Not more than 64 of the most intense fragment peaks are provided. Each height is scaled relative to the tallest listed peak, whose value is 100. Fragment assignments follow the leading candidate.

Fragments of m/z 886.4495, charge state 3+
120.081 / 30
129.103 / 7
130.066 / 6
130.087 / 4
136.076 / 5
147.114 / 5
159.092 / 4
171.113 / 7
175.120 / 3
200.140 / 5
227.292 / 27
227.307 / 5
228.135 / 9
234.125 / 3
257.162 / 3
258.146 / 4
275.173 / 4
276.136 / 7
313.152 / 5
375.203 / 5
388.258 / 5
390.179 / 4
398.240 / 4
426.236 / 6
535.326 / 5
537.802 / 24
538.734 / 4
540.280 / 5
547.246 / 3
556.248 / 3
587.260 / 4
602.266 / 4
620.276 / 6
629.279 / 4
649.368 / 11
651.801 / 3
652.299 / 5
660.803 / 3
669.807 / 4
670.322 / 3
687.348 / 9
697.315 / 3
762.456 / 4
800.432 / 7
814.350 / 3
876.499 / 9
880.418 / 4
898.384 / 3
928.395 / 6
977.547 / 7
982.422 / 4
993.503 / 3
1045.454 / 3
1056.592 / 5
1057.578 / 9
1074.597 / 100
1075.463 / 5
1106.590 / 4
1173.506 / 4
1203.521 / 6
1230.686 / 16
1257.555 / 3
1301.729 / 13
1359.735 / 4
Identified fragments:
imm. F 120.08
y1-H2O 129.10
y1-NH3 130.09
y1 147.11
int. VA 171.11
int. QV-CO 200.14
int. QV 228.14
y2-H2O 257.16
y2-NH3 258.15
y2 275.17
int. FQ 276.14
int. PTN 313.15
int. FQV 375.20
y3 388.26
int. NFQ 390.18
int. PTNI 426.24
y4 535.33
y9²⁺ 537.80
int. PTNIN 540.28
b8-H2O²⁺ 556.25
b9-H2O²⁺ 620.28
b9²⁺ 629.28
y5 649.37
b10-H2O²⁺ 669.81
int. PTNINF 687.35
y6 762.46
y7 876.50
y8 977.55
b7 982.42
y9-H2O 1056.59
y9-NH3 1057.58
y9 1074.60
y11 1230.69
b9 1257.56
y12 1301.73
Peptide call: LK[+162.0528]DC[+45.9877]LSNFQVAGVPTNINFLQK
Match probability: 90%
Modifications: a hexose on K2 and methylthio (MMTS) blocking on C4 | Molecular formula: C117H189N29O37S2 | Error: +1.0 ppm | Explained intensity: 71% | Bonds covered: 13 of 21 | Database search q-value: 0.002 | Measured neutral mass: 2656.327 Da | Residues the ladder does not order: L1-N7, F8-Q9, G12-V13

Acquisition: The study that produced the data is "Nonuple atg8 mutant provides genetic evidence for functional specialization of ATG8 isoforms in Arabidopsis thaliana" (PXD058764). Derived from Arabidopsis thaliana. The peptides come from proteins digested with trypsin. The spectra come from Orbitrap Exploris 480, and fragmentation was by HCD.